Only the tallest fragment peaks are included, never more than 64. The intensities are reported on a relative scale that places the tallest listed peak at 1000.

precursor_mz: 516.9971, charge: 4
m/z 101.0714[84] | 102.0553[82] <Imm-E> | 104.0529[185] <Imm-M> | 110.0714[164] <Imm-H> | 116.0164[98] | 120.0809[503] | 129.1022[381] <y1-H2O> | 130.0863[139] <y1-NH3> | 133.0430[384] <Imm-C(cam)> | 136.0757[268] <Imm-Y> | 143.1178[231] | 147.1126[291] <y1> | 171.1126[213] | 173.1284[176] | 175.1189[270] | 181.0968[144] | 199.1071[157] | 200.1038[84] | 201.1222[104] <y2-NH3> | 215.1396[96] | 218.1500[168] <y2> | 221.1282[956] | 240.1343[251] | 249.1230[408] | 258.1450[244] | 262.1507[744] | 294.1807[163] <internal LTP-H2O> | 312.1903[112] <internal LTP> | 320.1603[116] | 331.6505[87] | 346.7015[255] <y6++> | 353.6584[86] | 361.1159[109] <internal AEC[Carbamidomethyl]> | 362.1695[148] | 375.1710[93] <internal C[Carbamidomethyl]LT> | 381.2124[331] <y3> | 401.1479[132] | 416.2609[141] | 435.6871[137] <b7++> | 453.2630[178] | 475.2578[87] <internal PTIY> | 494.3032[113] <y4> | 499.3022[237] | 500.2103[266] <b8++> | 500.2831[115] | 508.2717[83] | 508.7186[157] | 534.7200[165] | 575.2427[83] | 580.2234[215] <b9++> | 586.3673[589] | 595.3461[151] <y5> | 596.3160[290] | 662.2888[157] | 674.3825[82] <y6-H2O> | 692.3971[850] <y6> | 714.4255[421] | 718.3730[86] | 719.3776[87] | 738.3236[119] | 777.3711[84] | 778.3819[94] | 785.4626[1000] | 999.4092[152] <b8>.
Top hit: KHNNC[Propionamide]MAEC[Carbamidomethyl]LTPTIYAK (65%); alternatively other (35%)
Neutral mass: 2063.959 Da

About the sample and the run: The origin of the sample is Mus musculus. Proteolysis was carried out with trypsin.